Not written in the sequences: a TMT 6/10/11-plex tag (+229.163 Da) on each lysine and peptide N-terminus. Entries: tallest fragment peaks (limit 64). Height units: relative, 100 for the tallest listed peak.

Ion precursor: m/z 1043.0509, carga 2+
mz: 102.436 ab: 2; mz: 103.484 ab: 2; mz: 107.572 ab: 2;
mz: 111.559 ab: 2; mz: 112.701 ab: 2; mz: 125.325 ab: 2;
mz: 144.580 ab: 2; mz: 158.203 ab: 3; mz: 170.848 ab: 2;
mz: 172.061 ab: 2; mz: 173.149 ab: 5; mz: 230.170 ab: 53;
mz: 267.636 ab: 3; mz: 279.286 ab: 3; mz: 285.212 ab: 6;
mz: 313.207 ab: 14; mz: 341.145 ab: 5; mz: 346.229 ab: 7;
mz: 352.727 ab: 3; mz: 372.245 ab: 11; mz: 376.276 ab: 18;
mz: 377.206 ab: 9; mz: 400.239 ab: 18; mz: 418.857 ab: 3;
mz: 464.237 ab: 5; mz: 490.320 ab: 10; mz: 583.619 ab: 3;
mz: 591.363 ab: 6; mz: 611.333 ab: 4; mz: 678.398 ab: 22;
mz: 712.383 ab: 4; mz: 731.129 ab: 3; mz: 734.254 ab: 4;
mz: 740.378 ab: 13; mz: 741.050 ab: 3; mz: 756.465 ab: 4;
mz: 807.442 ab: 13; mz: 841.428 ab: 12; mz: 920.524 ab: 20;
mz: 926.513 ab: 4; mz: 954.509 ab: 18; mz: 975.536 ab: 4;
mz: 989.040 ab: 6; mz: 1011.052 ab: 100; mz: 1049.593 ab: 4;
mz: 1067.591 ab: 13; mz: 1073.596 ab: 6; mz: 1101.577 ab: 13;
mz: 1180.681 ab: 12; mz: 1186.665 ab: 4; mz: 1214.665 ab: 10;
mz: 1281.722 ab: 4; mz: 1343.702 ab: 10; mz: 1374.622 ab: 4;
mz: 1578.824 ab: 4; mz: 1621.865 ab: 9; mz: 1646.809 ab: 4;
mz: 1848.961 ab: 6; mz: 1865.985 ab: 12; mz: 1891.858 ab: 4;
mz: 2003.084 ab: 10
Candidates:
  M[Oxidation]SPNETLFLESTNK - 99%
Modifications: oxidation on M1
Molecular formula: C85[13C]8H151N19[15N]2O30S
Error: +0.3 ppm
Share of listed intensity explained: 70%
Bonds covered: 11 of 13
Neutral mass: 2084.087 Da
Order not fixed by the main ion series: P3-E5
Ion assignments: intact tag (230.170), internal-PNE (341.145), y1 (376.276), b1 (377.206), b2-CH4SO (400.239), b2 (464.237), y2 (490.320), y3 (591.363), b4-CH4SO (611.333), y4 (678.398), b5-CH4SO (740.378), y5 (807.442), b6-CH4SO (841.428), y6 (920.524), b7-CH4SO (954.509), precursor-CH4SO^2+ (1011.052), y7 (1067.591), b8-CH4SO (1101.577), y8 (1180.681), b9-CH4SO (1214.665), y9 (1281.722), b10-CH4SO (1343.702), y12 (1621.865)

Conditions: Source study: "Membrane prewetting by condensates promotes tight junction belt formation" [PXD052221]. The sample was sourced from Canis lupus familiaris. APEX2 biotin-phenol labelling, SP3 digestion with trypsin, TMT10plex labelling, high-pH fractionation into 6 fractions, nanoLC on Orbitrap Fusion Lumos, data-dependent acquisition. Conditions of this sample: strain: MDCK-II. The protease used was trypsin. Acquisition instrument: Orbitrap Fusion Lumos.